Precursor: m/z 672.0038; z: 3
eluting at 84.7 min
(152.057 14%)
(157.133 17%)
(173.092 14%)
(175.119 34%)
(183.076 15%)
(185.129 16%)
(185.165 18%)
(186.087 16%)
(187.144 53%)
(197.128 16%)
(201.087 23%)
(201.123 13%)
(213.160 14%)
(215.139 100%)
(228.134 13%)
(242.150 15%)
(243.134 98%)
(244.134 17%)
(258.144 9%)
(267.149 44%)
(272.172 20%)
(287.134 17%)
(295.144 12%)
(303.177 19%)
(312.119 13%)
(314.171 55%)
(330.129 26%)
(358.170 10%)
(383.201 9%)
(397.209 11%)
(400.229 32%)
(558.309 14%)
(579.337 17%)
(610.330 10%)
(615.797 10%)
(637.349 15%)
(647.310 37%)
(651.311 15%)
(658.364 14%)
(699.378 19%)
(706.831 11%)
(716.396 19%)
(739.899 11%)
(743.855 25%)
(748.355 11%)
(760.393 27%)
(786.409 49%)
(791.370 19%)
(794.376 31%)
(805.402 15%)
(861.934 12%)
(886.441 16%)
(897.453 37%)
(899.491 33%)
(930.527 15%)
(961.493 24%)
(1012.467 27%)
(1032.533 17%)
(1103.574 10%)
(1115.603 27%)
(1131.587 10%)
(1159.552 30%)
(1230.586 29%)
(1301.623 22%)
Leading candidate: IEALTGQAAFDHLSQEGAR
Confidence: 0.99
Modified residues: none | Elemental formula: C86H136N26O30 | Calculated mass: 2012.9916 Da | Intensity explained: 50% | Cleavages seen: 12 of 18 | From protein: Alanine--tRNA ligase (alaS, Q5LRU1) | Taxon: Ruegeria pomeroyi | Neutral mass: 2012.990 Da | Residues whose order the peaks leave open: I1-E2, G6-Q7, F10-D11, S14-E16, G17-A18
Fragment matches:
157.133  int AL-28
173.092  int EA-28
175.119  y(1)
183.076  int EA-18
185.129  int AL
186.087  int GQ
201.087  int EA
201.123  int LS
215.139  a(2)
243.134  b(2)
287.134  int TGQ
303.177  y(3)
314.171  b(3)
358.170  int TGQA
615.797  y(11)^2
647.310  y(6)
651.311  y(12)^2
706.831  y(13)-17^2
743.855  y(14)^2
760.393  y(7)
794.376  y(15)^2
886.441  y(17)^2
897.453  y(8)
1159.552  y(10)
1230.586  y(11)
1301.623  y(12)
Likely co-fragmented peptide: FFEDYTVGQTLHHAVPR [z=3] - y(2) 272.172, b(2) 295.144, y(5) 579.337, y(6) 716.396, y(8) 930.527, y(10) 1115.603

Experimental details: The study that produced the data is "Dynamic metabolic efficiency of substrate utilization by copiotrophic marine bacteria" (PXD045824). The study covers Alteromonas macleodii and Ruegeria pomeroyi DSS-3. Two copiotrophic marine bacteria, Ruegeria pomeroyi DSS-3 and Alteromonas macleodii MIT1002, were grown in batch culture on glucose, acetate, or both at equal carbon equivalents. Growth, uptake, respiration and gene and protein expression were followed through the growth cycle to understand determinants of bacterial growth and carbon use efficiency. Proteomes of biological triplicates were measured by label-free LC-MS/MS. Recorded for this sample: strain: DSS-3; material: cells; medium: glucose + acetate. Protein digestion was performed with trypsin. The data come from Orbitrap Fusion.